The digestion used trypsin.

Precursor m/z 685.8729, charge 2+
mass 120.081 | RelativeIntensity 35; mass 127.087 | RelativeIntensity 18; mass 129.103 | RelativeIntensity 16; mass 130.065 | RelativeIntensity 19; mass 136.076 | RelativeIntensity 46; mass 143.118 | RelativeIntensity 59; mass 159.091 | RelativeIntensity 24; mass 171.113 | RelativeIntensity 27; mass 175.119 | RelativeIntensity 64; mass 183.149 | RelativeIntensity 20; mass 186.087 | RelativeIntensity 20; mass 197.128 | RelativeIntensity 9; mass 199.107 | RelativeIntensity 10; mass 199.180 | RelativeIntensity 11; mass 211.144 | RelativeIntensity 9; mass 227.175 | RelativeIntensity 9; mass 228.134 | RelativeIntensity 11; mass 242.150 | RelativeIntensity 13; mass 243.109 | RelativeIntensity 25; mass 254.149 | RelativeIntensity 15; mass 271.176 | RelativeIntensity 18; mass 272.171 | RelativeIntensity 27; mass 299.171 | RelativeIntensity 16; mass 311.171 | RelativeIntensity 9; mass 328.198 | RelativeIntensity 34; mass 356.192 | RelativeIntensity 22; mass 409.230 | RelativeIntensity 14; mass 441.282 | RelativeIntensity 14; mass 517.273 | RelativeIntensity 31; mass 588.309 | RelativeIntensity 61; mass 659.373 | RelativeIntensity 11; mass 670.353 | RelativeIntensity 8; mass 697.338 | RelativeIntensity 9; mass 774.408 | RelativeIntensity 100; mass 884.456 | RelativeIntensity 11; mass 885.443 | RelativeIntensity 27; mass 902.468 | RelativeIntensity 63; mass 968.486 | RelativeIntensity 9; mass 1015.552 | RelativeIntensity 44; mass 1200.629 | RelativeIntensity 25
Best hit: GIGGALQSVAGGLDR
Certainty: 99%
Monoisotopic mass: 1369.7314 Da
Precursor mass error: -0.1 ppm
Share of listed intensity explained: 63%
Bond coverage: 8 of 14
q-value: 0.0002
Protein match: Uncharacterized protein (PTSG_11553, F2TVP2)
Assignments:
mass 120.081 | RelativeIntensity 35 | assignment none; mass 127.087 | RelativeIntensity 18 | assignment none; mass 129.103 | RelativeIntensity 16 | assignment none; mass 130.065 | RelativeIntensity 19 | assignment none; mass 136.076 | RelativeIntensity 46 | assignment none; mass 143.118 | RelativeIntensity 59 | assignment a(2); mass 159.091 | RelativeIntensity 24 | assignment none; mass 171.113 | RelativeIntensity 27 | assignment b(2); mass 175.119 | RelativeIntensity 64 | assignment y(1); mass 183.149 | RelativeIntensity 20 | assignment none; mass 186.087 | RelativeIntensity 20 | assignment int(GGA); mass 197.128 | RelativeIntensity 9 | assignment none; mass 199.107 | RelativeIntensity 10 | assignment none; mass 199.180 | RelativeIntensity 11 | assignment none; mass 211.144 | RelativeIntensity 9 | assignment none; mass 227.175 | RelativeIntensity 9 | assignment none; mass 228.134 | RelativeIntensity 11 | assignment b(3); mass 242.150 | RelativeIntensity 13 | assignment int(LQ); mass 243.109 | RelativeIntensity 25 | assignment none; mass 254.149 | RelativeIntensity 15 | assignment none; mass 271.176 | RelativeIntensity 18 | assignment none; mass 272.171 | RelativeIntensity 27 | assignment none; mass 299.171 | RelativeIntensity 16 | assignment int(IGGA); mass 311.171 | RelativeIntensity 9 | assignment none; mass 328.198 | RelativeIntensity 34 | assignment a(5); mass 356.192 | RelativeIntensity 22 | assignment b(5); mass 409.230 | RelativeIntensity 14 | assignment none; mass 441.282 | RelativeIntensity 14 | assignment none; mass 517.273 | RelativeIntensity 31 | assignment y(5); mass 588.309 | RelativeIntensity 61 | assignment y(6); mass 659.373 | RelativeIntensity 11 | assignment none; mass 670.353 | RelativeIntensity 8 | assignment y(7)-NH3; mass 697.338 | RelativeIntensity 9 | assignment none; mass 774.408 | RelativeIntensity 100 | assignment y(8); mass 884.456 | RelativeIntensity 11 | assignment y(9)-H2O; mass 885.443 | RelativeIntensity 27 | assignment y(9)-NH3; mass 902.468 | RelativeIntensity 63 | assignment y(9); mass 968.486 | RelativeIntensity 9 | assignment none; mass 1015.552 | RelativeIntensity 44 | assignment y(10); mass 1200.629 | RelativeIntensity 25 | assignment y(13)